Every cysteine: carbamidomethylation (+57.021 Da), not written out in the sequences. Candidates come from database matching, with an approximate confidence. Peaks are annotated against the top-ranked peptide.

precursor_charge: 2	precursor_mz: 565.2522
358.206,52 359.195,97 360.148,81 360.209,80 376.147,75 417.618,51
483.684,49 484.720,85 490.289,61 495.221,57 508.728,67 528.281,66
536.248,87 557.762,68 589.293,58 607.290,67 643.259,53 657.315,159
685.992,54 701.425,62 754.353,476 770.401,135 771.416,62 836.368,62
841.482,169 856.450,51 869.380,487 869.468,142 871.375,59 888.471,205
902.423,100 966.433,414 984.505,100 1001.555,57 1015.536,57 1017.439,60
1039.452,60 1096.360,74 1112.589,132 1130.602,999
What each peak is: 536.248 -> y4 | 607.290 -> y5 +A | 754.353 -> y6 +F | 869.380 -> y7 +D | 966.433 -> y8 +P | 376.147 -> b3 +YPD | 358.206 -> y3-H2O | 359.195 -> y3-NH3
Likeliest peptide: YPDFACQTK, near certain
Molecular formula: C50H72N12O16S | Calculated monoisotopic mass: 1128.4910 Da | Mass error: -1.0 ppm | Share of listed intensity explained: 33% | Cleavages seen: 5 of 8 | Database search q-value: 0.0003 | Organism: Mus musculus

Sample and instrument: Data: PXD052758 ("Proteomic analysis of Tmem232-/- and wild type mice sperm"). Sample source (organism): Mus musculus. Sample details: material: sperm from caudal epididymis; time: 8 weeks old; multiplexed genotypes: Tmem232 knockout and wild type. Peptides were generated by digestion with trypsin. Data were collected on timsTOF Pro. Fragment peaks have been charge-reduced to 1+ wherever their charge could be determined.